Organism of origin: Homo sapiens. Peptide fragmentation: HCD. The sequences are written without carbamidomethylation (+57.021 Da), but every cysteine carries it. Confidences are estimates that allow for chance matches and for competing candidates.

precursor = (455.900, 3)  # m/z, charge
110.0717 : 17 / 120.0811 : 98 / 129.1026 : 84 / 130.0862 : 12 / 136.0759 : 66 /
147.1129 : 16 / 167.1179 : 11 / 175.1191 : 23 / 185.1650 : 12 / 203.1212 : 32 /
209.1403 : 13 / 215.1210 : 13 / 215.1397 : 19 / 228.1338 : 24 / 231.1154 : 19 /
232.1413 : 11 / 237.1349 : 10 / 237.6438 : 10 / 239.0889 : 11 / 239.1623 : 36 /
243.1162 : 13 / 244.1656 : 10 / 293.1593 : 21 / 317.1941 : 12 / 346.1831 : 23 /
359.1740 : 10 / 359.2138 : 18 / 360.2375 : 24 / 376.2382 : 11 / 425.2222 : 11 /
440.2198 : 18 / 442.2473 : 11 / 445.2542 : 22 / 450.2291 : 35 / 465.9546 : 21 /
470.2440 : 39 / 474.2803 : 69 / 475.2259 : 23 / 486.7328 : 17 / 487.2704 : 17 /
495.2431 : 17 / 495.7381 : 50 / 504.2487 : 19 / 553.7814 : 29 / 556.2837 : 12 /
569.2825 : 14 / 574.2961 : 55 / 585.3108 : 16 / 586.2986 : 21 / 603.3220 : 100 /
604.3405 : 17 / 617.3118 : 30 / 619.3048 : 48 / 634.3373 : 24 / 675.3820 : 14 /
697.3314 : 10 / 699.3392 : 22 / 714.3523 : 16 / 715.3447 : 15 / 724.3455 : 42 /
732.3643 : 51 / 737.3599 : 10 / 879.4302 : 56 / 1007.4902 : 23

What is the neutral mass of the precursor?
Subtract 1.00728 from the m/z and multiply the result by 3: 1364.678 Da.

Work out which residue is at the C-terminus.
K, that is, lysine.

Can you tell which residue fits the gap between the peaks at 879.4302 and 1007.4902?
The distance between the peaks is 128.0600, which fits the residue mass of glutamine (Q), 128.0586.

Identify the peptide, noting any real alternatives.
KMVQFEENGRK [0.90]

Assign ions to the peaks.
- 147.1129: y1
- 360.2375: y3
- 474.2803: y4
- 237.6438: y4^2
- 603.3220: y5
- 732.3643: y6
- 879.4302: y7
- 440.2198: y7^2
- 1007.4902: y8
- 504.2487: y8^2
- 553.7814: y9^2
- 619.3048: y10^2
- 359.2138: b3
- 487.2704: b4
- 634.3373: b5
- 129.1026: y1-H2O
- 130.0862: y1-NH3
- 585.3108: y5-H2O
- 586.2986: y5-NH3
- 293.1593: y5-H2O^2
- 714.3523: y6-H2O
- 715.3447: y6-NH3
- 495.2431: y8-H2O^2
- 495.7381: y8-NH3^2
- 243.1162: b2-NH3
- 470.2440: b4-NH3
- 617.3118: b5-NH3
- 450.2291: p-NH3^3
- 203.1212: int. MV-CO
- 228.1338: int. VQ
- 231.1154: int. MV
- 359.1740: int. MVQ
- 120.0811: F immonium

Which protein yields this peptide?
T-complex protein 1 subunit gamma (CCT3, P49368), residues 181 to 191.

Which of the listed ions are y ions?
y1, y3, y4, y5, y6, y7, y8, y9 and y10.

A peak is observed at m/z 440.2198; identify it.
Peak m/z 440.2198 -> y7^2: the last 7 residues (FEENGRK), charge 2+.

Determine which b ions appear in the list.
b3, b4 and b5.